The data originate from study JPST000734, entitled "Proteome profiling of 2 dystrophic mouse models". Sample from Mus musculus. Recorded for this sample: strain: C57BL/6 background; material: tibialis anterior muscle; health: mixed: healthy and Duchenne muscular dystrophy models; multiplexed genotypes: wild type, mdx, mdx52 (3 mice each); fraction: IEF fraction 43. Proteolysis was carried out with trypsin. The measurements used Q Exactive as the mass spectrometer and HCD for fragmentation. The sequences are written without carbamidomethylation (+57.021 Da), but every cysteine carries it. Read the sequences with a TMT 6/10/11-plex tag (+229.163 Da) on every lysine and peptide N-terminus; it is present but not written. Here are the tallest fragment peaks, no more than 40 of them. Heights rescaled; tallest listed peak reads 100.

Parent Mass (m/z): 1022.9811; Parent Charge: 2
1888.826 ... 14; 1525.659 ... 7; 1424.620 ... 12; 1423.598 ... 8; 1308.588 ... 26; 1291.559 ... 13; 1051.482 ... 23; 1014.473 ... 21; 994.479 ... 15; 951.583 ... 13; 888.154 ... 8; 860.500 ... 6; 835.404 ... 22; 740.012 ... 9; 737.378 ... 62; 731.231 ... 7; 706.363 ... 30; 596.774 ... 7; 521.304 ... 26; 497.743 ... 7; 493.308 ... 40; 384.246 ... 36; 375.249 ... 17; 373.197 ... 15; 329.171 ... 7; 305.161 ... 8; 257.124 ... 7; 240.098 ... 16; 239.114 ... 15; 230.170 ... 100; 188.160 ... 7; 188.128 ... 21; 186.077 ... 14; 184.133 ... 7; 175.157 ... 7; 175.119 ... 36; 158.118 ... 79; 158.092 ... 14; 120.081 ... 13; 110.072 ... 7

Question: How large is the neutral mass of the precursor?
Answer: It is 2043.948 Da, since (m/z − 1.00728) × 2 gives that value.

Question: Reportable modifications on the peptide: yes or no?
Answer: No modifications to list.

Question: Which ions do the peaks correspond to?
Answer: y1 +R 175.119, y5 706.363, y6 +E 835.404, y8 +SE 1051.482, y10 +QE 1308.588, y11 +D 1423.598, b2 +PG 384.246, b3 +H 521.304, b5 +TD 737.378, b7 +QE 994.479, b7^2+ 497.743, y1-17 158.092, y2-17 305.161, y10-17 1291.559, b9-18^2+ 596.774, a3 493.308, prec-17^2+ 1014.473, int HT 239.114, int QQ 257.124, immonium H 110.072, immonium F 120.081, whole tag 230.170

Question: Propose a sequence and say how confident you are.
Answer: {"PGHTDQESEEQQQFR": "very strong"}

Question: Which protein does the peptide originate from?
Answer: Calpain-3 (Capn3, Q64691), residues 641 to 655.

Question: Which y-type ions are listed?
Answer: y1, y5, y6, y8, y10 and y11.

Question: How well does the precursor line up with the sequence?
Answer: By calculation the m/z is 1022.9797, which means an error of +1.3 ppm.